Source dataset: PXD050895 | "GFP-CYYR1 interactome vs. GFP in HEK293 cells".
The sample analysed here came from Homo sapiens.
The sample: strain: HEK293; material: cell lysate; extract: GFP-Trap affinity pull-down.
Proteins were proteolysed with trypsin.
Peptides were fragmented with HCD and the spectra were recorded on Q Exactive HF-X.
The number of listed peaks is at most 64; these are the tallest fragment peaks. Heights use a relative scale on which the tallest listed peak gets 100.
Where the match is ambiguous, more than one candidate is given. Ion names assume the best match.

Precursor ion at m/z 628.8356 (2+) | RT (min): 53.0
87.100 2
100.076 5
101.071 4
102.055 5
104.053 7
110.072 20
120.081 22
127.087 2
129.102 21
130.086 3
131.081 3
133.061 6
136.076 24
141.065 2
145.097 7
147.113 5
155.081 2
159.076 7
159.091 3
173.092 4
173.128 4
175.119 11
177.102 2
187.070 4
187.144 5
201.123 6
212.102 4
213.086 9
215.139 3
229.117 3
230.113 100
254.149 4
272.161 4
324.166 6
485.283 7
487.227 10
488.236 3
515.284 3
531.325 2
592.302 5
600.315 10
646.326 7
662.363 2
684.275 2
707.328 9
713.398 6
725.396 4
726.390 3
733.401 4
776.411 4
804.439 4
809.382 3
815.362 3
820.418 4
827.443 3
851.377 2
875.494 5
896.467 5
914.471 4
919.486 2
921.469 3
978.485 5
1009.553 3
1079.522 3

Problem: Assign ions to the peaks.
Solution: [(133.061, "y_1 +N"), (230.113, "y_2 +P"), (324.166, "b_3 +VSH"), (487.227, "b_4 +Y"), (600.315, "b_5 +I"), (713.398, "b_6 +I"), (827.443, "b_7 +N"), (914.471, "b_8 +S"), (212.102, "y_2-H2O"), (213.086, "y_2-NH3"), (896.467, "b_8-H2O"), (1009.553, "b_9-H2O"), (173.128, "internal SL-CO"), (201.123, "internal SL"), (110.072, "imm. H"), (136.076, "imm. Y")]

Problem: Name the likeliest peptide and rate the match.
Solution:
  VSHYIINSLPN, firm

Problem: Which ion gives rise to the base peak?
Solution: m/z 230.113 represents y_2, namely the last 2 residues (PN), charge 1+.

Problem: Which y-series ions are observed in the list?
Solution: y1 and y2.

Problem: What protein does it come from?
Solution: Crk-like protein (CRKL, P46109), residues 58 to 68.

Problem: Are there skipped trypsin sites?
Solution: It has none.